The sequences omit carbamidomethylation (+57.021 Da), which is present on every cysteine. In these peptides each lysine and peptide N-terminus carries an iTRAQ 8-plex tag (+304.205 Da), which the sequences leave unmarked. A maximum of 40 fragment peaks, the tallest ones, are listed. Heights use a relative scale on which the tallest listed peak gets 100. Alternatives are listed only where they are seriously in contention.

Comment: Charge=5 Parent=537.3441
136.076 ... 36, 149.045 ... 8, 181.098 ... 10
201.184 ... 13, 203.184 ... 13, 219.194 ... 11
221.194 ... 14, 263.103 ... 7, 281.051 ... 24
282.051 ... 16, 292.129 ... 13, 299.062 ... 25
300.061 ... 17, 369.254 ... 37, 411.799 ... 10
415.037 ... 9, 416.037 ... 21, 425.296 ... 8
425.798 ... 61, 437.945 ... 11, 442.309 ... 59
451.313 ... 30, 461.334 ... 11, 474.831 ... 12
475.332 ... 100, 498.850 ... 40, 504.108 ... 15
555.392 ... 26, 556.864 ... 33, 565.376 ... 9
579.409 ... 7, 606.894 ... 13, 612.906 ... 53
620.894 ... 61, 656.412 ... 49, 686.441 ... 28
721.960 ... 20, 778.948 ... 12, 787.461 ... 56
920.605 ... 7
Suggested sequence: KIVYQAFDIIKK
Match probability: 0.99
Modifications: only the fixed ones
Molecular formula: C99[13C]28H212N28[15N]4O29
Theoretical neutral mass: 2681.6919 Da
Error: -2.9 ppm
Explained intensity: 72%
Neutral mass: 2681.684 Da
Peak labels: 451.313 = y1 | 442.309 = y2²⁺ | 498.850 = y3²⁺ | 555.392 = y4²⁺ | 612.906 = y5²⁺ | 686.441 = y6²⁺ | 721.960 = y7²⁺ | 369.254 = b1²⁺ | 425.798 = b2²⁺ | 475.332 = b3²⁺ | 556.864 = b4²⁺ | 620.894 = b5²⁺ | 656.412 = b6²⁺ | 787.461 = b8²⁺ | 778.948 = b8-NH3²⁺ | 263.103 = internal-FD | 292.129 = internal-YQ | 136.076 = imm Y

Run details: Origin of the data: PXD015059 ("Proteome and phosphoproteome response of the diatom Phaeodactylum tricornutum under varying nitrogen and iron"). The sample derives from Phaeodactylum tricornutum. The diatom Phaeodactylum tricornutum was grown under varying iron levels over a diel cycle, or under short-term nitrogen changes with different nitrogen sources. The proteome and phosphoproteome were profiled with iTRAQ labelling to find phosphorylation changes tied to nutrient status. Experimental condition: material: cells; fraction: fraction 1. Measured on LTQ Orbitrap Velos.